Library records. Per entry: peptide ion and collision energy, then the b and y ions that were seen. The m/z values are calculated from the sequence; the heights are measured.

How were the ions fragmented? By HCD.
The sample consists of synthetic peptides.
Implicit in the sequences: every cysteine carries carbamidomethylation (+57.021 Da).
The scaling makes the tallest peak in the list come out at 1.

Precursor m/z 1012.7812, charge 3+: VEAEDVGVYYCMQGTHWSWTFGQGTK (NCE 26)
peak(147.113, 0.095) y1;
peak(229.118, 0.637) b2;
peak(300.155, 0.308) b3;
peak(305.182, 0.069) y3;
peak(429.198, 0.081) b4;
peak(490.262, 0.072) y5;
peak(544.225, 0.309) b5;
peak(637.330, 0.074) y6;
peak(643.293, 0.087) b6;
peak(738.378, 0.117) y7;
peak(924.457, 0.076) y8;
peak(956.417, 0.110) y16²⁺;
peak(1011.489, 0.127) y9;
peak(1037.949, 0.337) y17²⁺;
peak(1119.480, 0.613) y18²⁺;
peak(1197.525, 1.000) y20²⁺;
peak(1247.059, 0.218) y21²⁺;
peak(1304.573, 0.133) y22²⁺;
peak(1334.628, 0.214) y11

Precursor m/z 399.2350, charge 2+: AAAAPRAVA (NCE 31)
peak(143.081, 1.000) b2;
peak(214.119, 0.546) b3;
peak(257.161, 0.115) y5²⁺;
peak(416.262, 0.058) y4;
peak(513.314, 0.797) y5;
peak(584.352, 0.290) y6;
peak(655.389, 0.443) y7

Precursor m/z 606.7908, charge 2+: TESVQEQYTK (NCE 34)
peak(147.113, 0.134) y1;
peak(231.098, 0.868) b2;
peak(248.160, 0.177) y2;
peak(318.130, 0.260) b3;
peak(398.695, 0.030) y6²⁺;
peak(411.224, 0.244) y3;
peak(417.198, 0.030) b4;
peak(448.230, 0.033) y7²⁺;
peak(539.282, 0.190) y4;
peak(545.257, 0.021) b5;
peak(668.325, 0.308) y5;
peak(796.384, 0.534) y6;
peak(895.452, 0.219) y7;
peak(982.484, 1.000) y8;
peak(1111.527, 0.036) y9

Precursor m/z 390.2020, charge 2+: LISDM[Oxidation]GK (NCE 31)
peak(147.113, 0.484) y1;
peak(204.134, 0.111) y2;
peak(227.175, 0.123) b2;
peak(351.170, 0.249) y3;
peak(466.197, 0.070) y4;
peak(553.229, 1.000) y5;
peak(666.313, 0.209) y6